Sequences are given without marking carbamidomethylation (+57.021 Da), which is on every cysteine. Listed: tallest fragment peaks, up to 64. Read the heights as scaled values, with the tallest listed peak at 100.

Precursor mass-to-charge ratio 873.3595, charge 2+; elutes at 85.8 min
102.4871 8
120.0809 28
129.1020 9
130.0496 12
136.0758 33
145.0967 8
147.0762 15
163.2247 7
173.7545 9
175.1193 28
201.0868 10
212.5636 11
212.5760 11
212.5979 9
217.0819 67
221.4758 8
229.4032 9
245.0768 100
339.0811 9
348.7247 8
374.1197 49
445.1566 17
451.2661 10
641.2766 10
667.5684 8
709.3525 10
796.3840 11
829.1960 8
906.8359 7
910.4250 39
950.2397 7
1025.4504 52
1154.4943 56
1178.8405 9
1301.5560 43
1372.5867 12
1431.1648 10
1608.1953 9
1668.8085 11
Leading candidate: DEEAFEDNSEEYIR
Estimated probability: 0.99
PTMs: none
Chemical formula: C73H104N18O32
Error: -1.1 ppm
Share of listed intensity explained: 71%
Bond coverage: 10 of 13
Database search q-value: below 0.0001
Protein match: Exportin-2 (CSE1L, P55060)
Location: 358-371
Organism: Homo sapiens
Observed mass: 1744.704 Da
Peak labels:
m/z 120.08: immonium F
m/z 136.08: immonium Y
m/z 175.12: y1
m/z 201.09: int. EA
m/z 217.08: a2
m/z 245.08: b2
m/z 374.12: b3
m/z 445.16: b4
m/z 451.27: y3
m/z 709.35: y5
m/z 796.38: y6
m/z 910.43: y7
m/z 1025.45: y8
m/z 1154.49: y9
m/z 1301.56: y10

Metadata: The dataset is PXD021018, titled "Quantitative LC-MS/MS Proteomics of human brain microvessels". Origin (species): Homo sapiens. Experimental condition: material: brain microvessels; extract: tryptic peptides (FASP). Digestion was done with trypsin. These are HCD spectra acquired on Q Exactive HF.